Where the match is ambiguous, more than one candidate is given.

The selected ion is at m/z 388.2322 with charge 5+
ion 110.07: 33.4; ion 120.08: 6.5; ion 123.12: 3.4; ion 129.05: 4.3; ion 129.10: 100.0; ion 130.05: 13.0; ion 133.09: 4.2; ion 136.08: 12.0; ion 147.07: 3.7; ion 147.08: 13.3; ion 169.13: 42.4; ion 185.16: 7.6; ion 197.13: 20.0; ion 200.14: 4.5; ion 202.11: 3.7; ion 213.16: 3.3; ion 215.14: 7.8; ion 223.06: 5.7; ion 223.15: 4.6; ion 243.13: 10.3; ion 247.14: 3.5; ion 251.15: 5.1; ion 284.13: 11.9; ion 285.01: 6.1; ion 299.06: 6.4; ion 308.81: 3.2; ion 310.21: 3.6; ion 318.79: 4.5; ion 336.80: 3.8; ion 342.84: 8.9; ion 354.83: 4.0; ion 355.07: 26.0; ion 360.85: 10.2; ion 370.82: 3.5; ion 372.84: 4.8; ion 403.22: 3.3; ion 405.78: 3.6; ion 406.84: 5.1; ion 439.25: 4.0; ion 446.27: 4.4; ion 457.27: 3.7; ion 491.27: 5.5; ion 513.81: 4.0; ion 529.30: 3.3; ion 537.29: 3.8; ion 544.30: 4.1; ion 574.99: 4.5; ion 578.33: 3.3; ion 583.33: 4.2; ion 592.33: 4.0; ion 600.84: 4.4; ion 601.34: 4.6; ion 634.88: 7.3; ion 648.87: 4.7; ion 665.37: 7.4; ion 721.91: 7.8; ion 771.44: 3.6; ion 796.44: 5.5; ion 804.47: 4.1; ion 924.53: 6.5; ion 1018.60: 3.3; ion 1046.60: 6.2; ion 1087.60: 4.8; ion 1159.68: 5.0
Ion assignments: 147.08 = y1 | 284.13 = y2 | 796.44 = y7 | 924.53 = y8 | 1087.60 = y9 | 544.30 = y9²⁺ | 600.84 = y10²⁺ | 665.37 = y11²⁺ | 721.91 = y12²⁺ | 771.44 = y13²⁺ | 130.05 = y1-NH3 | 592.33 = y10-NH3²⁺ | 310.21 = int PVI | 439.25 = int PVIE | 110.07 = imm H | 136.08 = imm Y | 601.34 = y10²⁺ iso1
Likeliest peptide: VAKPVIELYKSRGVLHQ
Confidence: high, 99%
PTMs: none; Precursor error: -0.6 ppm; Bonds covered: 9 of 16; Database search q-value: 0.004; Source protein: Adenylate kinase 4, mitochondrial (AK4, P27144); Position in protein: 177-193; Neutral mass: 1936.125 Da

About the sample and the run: The sample was obtained from Homo sapiens. HLA ligandomics of clear cell renal cell carcinoma tumors, paired non-tumor kidney tissue and benign tissues was used to find tumor-exclusive HLA-presented peptides. These were intersected with ccRCC-enriched pathway genes from transcriptomics to propose immunotherapy targets. Recorded for this sample: material: tumor tissue; clinical group: clear cell renal cell carcinoma; extract: HLA class II peptides (Tü39 and L243 immunoprecipitation). Protease: none. How were the spectra acquired? On LTQ Orbitrap, using HCD.